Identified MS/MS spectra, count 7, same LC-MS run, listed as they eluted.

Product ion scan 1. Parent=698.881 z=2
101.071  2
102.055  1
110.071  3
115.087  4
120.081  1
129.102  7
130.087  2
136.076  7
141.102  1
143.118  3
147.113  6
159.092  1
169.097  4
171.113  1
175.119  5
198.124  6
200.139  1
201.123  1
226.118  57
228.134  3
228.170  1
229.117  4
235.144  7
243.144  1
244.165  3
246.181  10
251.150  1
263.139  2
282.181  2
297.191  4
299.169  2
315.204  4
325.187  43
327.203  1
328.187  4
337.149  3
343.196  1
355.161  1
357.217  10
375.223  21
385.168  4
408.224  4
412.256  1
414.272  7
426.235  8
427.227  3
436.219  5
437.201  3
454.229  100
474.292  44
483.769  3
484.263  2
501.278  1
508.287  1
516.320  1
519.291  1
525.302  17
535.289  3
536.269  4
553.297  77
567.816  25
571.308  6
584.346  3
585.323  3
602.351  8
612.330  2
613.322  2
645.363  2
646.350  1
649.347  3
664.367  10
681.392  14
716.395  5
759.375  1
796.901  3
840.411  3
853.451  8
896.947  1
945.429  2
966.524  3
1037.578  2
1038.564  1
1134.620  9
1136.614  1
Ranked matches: {"VYPALHAEVLER": 0.90}
Fragment matches: imm E at 102.055 | imm H at 110.071 | imm Y at 136.076 | y1+ at 175.119 | a2+ at 235.144 | b2+ at 263.139 | y7++ at 427.227 | y8++ at 483.769 | y4+ at 516.320 | y9++ at 519.291 | y10++ at 567.816 | y5+ at 645.363 | y11++ at 649.347 | y6+ at 716.395 | y7+ at 853.451 | y8+ at 966.524 | y9+ at 1037.578 | y10+ at 1134.620

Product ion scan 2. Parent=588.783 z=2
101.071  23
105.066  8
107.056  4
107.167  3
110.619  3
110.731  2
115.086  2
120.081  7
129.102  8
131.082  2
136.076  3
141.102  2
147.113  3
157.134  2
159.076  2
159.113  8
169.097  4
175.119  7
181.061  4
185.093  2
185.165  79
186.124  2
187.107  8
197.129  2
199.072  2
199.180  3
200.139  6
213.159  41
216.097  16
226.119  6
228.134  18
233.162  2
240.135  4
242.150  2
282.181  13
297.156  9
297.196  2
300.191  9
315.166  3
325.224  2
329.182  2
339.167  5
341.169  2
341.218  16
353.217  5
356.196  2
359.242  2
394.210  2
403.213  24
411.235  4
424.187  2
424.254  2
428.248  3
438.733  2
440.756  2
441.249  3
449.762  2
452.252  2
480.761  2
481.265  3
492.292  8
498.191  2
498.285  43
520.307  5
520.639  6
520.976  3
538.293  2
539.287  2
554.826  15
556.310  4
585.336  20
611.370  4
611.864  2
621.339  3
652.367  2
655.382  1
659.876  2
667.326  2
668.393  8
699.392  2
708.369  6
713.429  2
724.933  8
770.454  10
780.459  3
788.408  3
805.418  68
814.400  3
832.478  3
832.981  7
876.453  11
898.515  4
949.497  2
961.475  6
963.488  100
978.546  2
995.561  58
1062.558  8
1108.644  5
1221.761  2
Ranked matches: {"SQFFEYVEK": 0.90}
Fragment matches: imm Q at 101.071 | imm F at 120.081 | y1-H2O+ at 129.102 | imm Y at 136.076 | y1+ at 147.113 | b2-NH3+ at 199.072 | b2+ at 216.097 | y4+ at 538.293 | y5+ at 667.326 | y6+ at 814.400 | y7+ at 961.475
Looks chimeric with: VSQLNLLPQGKPEALR/3 at m/z 588.34, with y1+ at 175.119 | b2+ at 187.107 | b3+ at 315.166 | y3+ at 359.242 | b4+ at 428.248 | y5+ at 585.336 | b6+ at 655.382 | y6+ at 713.429 | y7+ at 770.454 | y8+ at 898.515 | y9+ at 995.561 | y10+ at 1108.644

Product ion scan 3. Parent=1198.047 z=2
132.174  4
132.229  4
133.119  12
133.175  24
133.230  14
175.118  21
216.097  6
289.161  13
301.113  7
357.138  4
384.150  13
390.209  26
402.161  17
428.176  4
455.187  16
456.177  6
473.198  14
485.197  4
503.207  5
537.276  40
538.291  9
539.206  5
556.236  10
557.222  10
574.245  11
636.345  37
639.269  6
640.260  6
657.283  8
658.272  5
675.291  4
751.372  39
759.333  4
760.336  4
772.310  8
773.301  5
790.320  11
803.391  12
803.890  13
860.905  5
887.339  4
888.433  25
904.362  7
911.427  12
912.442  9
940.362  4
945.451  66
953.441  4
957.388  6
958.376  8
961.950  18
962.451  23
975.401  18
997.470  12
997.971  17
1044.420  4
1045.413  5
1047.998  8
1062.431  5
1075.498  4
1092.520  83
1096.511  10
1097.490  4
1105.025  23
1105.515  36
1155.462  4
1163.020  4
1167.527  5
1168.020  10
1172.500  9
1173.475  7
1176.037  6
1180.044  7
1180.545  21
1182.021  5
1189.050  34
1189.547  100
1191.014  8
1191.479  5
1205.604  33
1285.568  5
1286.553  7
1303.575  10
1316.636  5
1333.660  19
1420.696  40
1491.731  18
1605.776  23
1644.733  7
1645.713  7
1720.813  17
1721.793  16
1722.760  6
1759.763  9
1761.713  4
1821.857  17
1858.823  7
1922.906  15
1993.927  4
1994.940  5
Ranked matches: {"ADNTATTDNASQIFGHDVFTNR": 0.99}
Fragment matches: y1+ at 175.118 | int. NT at 216.097 | y2+ at 289.161 | b3+ at 301.113 | b4-H2O+ at 384.150 | y3+ at 390.209 | b4+ at 402.161 | b5-H2O+ at 455.187 | b5+ at 473.198 | y4+ at 537.276 | b6-H2O+ at 556.236 | b6-NH3+ at 557.222 | b6+ at 574.245 | y5+ at 636.345 | b7-H2O+ at 657.283 | b7-NH3+ at 658.272 | b7+ at 675.291 | y6+ at 751.372 | b8-H2O+ at 772.310 | b8+ at 790.320 | y14++ at 803.391 | y14++ M+1 at 803.890 | y15++ at 860.905 | b9-NH3+ at 887.339 | y7+ at 888.433 | b9+ at 904.362 | y16++ at 911.427 | y8+ at 945.451 | y17-NH3++ at 953.441 | b10-H2O+ at 957.388 | b10-NH3+ at 958.376 | y17++ at 961.950 | y17++ M+1 at 962.451 | b10+ at 975.401 | y18++ at 997.470 | y18++ M+1 at 997.971 | b11-H2O+ at 1044.420 | b11-NH3+ at 1045.413 | y19++ at 1047.998 | b11+ at 1062.431 | y9-NH3+ at 1075.498 | y9+ at 1092.520 | y20-NH3++ at 1096.511 | y20++ at 1105.025 | prec-H2O++ at 1189.050 | y10+ at 1205.604 | b13-H2O+ at 1285.568 | b13-NH3+ at 1286.553 | b13+ at 1303.575 | y11-NH3+ at 1316.636 | y11+ at 1333.660 | y12+ at 1420.696 | y13+ at 1491.731 | y14+ at 1605.776 | b16+ at 1644.733 | y15+ at 1720.813 | b17+ at 1759.763 | y16+ at 1821.857 | b18+ at 1858.823 | y17+ at 1922.906 | y18+ at 1993.927 | y18+ M+1 at 1994.940

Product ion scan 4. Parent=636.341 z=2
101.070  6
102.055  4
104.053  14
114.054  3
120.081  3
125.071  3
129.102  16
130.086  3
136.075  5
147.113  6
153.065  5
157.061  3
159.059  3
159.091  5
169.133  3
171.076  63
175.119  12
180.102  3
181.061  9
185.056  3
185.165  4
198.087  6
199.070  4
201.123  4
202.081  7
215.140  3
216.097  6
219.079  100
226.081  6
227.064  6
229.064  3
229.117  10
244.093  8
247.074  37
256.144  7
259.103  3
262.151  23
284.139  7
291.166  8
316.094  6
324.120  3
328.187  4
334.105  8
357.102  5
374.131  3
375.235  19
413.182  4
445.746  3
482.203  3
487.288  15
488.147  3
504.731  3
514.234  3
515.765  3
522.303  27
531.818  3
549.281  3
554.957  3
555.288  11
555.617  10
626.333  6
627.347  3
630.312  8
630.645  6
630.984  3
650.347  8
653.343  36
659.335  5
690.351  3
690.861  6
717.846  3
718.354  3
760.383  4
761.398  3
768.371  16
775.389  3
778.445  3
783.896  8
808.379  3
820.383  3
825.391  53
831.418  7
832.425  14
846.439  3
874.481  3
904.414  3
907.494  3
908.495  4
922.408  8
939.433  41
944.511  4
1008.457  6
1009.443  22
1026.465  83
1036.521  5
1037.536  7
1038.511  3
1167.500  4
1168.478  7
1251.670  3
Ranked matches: {"DLVIATPDVGGSK": 0.90}
Fragment matches: y1-H2O+ at 129.102 | y1-NH3+ at 130.086 | y1+ at 147.113 | a2+ at 201.123 | b2+ at 229.117 | y3+ at 291.166 | b3+ at 328.187 | y7+ at 659.335 | y8+ at 760.383 | y9+ at 831.418 | y10+ at 944.511
Looks chimeric with: DMSNGDMFLSR/2 at m/z 636.77, with y1+ at 175.119 | b2+ at 247.074 | y2+ at 262.151 | b3+ at 334.105 | y3+ at 375.235 | y4+ at 522.303 | y5+ at 653.343 | y6+ at 768.371 | y7+ at 825.391 | y8+ at 939.433 | y9+ at 1026.465

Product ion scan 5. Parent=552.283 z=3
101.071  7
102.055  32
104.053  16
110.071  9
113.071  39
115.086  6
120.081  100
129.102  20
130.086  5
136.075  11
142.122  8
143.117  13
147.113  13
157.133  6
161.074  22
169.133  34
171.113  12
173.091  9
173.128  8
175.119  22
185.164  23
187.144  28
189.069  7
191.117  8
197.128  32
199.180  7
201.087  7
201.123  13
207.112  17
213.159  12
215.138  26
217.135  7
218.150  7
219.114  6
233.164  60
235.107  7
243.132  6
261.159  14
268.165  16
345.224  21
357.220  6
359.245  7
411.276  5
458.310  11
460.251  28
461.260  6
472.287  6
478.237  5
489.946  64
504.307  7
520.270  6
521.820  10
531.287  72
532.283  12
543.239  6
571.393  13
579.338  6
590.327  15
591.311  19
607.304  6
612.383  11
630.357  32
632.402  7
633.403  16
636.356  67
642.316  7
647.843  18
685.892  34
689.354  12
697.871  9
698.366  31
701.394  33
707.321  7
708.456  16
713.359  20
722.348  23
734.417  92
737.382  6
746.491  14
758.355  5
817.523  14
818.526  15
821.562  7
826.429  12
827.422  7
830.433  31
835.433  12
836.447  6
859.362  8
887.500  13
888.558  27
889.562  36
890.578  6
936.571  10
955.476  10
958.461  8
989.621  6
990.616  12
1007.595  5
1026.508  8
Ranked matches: {"SFLTEEILMANSTAK": 0.90}
Fragment matches: imm E at 102.055 | imm M at 104.053 | imm F at 120.081 | y1-H2O+ at 129.102 | y1-NH3+ at 130.086 | y1+ at 147.113 | y2-NH3+ at 201.123 | a2+ at 207.112 | y2+ at 218.150 | b2+ at 235.107 | y5+ at 520.270 | y6+ at 591.311 | b6+ at 707.321 | y7+ at 722.348 | y8+ at 835.433
Looks chimeric with: VIGQDEAIEAVADAVR/3 at m/z 552.62, with y1+ at 175.119 | b2+ at 213.159 | y3+ at 345.224 | y4+ at 460.251 | y5+ at 531.287 | y6+ at 630.357 | y7+ at 701.394 | b8+ at 826.429 | y8+ at 830.433 | b9+ at 955.476 | b10+ at 1026.508

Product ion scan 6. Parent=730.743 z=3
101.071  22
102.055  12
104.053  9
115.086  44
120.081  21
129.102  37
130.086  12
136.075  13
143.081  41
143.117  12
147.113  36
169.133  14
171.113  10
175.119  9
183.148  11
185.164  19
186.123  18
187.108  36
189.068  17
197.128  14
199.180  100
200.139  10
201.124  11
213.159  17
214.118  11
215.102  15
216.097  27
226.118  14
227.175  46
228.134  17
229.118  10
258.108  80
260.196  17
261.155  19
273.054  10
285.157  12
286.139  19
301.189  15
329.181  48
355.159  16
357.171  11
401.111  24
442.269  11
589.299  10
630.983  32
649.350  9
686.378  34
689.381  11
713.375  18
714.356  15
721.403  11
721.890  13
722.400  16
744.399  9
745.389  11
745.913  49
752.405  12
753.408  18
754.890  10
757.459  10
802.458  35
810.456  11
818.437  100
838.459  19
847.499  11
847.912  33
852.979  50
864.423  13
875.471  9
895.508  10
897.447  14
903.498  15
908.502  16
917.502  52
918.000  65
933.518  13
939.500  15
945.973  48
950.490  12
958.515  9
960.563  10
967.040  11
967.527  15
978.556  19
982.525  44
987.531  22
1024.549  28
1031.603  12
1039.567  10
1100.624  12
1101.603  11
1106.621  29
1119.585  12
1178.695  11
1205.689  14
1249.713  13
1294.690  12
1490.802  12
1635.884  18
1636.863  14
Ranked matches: {"ILSAGIPIMGHLGLMPQSINK": 0.99}
Fragment matches: imm Q at 101.071 | imm M at 104.053 | y1-H2O+ at 129.102 | y1-NH3+ at 130.086 | y1+ at 147.113 | a2+ at 199.180 | int. SAG at 216.097 | b2+ at 227.175 | y2+ at 261.155 | int. QSI at 329.181 | b5+ at 442.269 | int. PIMGHL at 649.350 | y6+ at 686.378 | y13++ at 713.375 | y15++ at 818.437 | y17++ at 903.498 | y19++ at 982.525 | y9+ at 987.531 | y10+ at 1100.624 | y12+ at 1294.690 | y15+ at 1635.884
Looks chimeric with: AADVETLGDLVQFNKTDLLK/3 at m/z 730.73, with b2+ at 143.081 | b3+ at 258.108 | y2+ at 260.196 | y8+ at 978.556 | y9+ at 1106.621 | y10+ at 1205.689

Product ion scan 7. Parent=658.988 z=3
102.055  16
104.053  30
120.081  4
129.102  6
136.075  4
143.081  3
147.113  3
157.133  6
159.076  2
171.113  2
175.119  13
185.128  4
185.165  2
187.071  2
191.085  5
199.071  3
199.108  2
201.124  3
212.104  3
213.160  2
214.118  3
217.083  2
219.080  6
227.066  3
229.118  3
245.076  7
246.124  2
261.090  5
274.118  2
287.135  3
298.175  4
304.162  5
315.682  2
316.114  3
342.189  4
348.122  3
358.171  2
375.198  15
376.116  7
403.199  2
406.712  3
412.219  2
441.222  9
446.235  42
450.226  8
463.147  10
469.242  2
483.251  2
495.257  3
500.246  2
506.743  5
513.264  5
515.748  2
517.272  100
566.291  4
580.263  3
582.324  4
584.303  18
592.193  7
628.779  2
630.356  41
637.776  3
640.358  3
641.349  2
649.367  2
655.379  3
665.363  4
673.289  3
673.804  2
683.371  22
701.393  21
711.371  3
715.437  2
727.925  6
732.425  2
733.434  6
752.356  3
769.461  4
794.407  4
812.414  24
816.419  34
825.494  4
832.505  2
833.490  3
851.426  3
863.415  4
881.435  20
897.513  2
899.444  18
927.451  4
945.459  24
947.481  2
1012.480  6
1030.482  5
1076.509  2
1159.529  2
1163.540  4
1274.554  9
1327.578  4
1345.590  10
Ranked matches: {"TPVSQAVESMEDAIAAAER": 0.98}
Fragment matches: imm E at 102.055 | imm M at 104.053 | int. AA at 143.081 | int. AI-CO at 157.133 | int. DA-CO at 159.076 | a2+ at 171.113 | y1+ at 175.119 | int. AI at 185.128 | int. DA at 187.071 | int. SM-CO at 191.085 | int. ES-H2O at 199.071 | b2+ at 199.108 | int. VE-CO at 201.124 | int. AAA at 214.118 | int. ES at 217.083 | int. SM at 219.080 | int. ED-H2O at 227.066 | int. VE at 229.118 | int. ED at 245.076 | int. ME at 261.090 | y2-NH3+ at 287.135 | b3+ at 298.175 | y2+ at 304.162 | y6++ at 315.682 | int. EDA at 316.114 | int. ESM at 348.122 | y3-NH3+ at 358.171 | y3+ at 375.198 | int. MED at 376.116 | int. PVSQ at 412.219 | y4+ at 446.235 | int. SMED at 463.147 | b5-H2O+ at 495.257 | y5-NH3+ at 500.246 | b5+ at 513.264 | y5+ at 517.272 | b6-H2O+ at 566.291 | int. PVSQAV at 582.324 | b6+ at 584.303 | y6+ at 630.356 | a7+ at 655.379 | b7-H2O+ at 665.363 | b7+ at 683.371 | y7+ at 701.393 | b8-H2O+ at 794.407 | b8+ at 812.414 | y8+ at 816.419 | b9-H2O+ at 881.435 | b9+ at 899.444 | y9-H2O+ at 927.451 | y9+ at 945.459 | b10-H2O+ at 1012.480 | b10+ at 1030.482 | y10+ at 1076.509 | b11+ at 1159.529 | y11+ at 1163.540 | b12+ at 1274.554 | b13-H2O+ at 1327.578 | b13+ at 1345.590

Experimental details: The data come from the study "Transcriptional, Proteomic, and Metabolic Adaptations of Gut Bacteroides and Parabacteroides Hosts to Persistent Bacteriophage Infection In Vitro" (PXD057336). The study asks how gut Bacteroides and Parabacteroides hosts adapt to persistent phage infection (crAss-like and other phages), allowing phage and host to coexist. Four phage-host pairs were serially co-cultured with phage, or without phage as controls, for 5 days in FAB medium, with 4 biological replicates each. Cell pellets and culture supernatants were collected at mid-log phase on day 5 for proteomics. The sample was digested using trypsin. Instrument: Orbitrap Exploris 480; fragmentation: HCD.